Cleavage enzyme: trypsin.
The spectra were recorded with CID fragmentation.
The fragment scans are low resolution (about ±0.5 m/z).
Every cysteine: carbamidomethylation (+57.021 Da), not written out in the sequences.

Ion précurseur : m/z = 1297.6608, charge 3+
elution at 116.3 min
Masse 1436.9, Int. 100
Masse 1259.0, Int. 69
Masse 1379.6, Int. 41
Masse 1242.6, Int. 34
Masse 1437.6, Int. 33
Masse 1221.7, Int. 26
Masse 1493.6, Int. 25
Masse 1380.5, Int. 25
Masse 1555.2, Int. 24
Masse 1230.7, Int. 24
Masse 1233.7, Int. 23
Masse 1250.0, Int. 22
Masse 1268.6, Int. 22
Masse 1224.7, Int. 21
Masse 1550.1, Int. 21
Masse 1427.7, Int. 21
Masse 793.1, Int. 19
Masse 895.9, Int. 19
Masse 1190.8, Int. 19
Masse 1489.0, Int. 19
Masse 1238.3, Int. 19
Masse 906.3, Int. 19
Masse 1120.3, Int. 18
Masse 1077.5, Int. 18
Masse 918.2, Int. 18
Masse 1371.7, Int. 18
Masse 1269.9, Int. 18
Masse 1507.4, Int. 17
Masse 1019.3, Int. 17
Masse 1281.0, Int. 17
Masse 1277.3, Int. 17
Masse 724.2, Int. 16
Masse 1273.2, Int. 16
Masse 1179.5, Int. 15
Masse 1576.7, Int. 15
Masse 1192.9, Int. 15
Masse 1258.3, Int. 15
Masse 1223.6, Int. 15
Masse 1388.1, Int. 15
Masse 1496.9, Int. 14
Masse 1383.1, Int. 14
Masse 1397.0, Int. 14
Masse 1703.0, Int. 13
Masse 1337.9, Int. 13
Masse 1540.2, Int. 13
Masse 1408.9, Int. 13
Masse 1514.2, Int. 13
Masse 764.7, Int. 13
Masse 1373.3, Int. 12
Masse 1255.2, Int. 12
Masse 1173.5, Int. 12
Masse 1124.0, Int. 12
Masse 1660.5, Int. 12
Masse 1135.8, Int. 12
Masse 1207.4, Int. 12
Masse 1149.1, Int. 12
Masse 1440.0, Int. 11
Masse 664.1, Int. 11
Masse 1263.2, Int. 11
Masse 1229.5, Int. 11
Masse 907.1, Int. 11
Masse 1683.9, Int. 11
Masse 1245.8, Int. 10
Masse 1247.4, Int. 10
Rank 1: (pyro)-QFEM(ox)EELILELAAQVLEDKGVGFGLVDSEKDAAVAK
Confidence: 90%
Next best: none in contention
PTMs: cyclisation to pyroglutamate on the N-terminus and oxidation on M4; Elemental formula: C173H276N40O59S; Theoretical neutral mass: 3889.9547 Da; Error: +1.5 ppm; Intensity explained: 31%; Bond coverage: 10 of 35; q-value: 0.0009; Precursor neutral mass: 3889.961 Da
Matched peaks: {"y9": 918.2, "y18++": 895.9, "y22++": 1124.0, "y24++": 1223.6, "y25++": 1259.0, "y28++": 1436.9, "y29++": 1493.6, "y30++": 1550.1, "b5": 664.1, "b6": 793.1, "b7": 906.3, "b8": 1019.3, "b22++": 1221.7, "b7 13C": 907.1}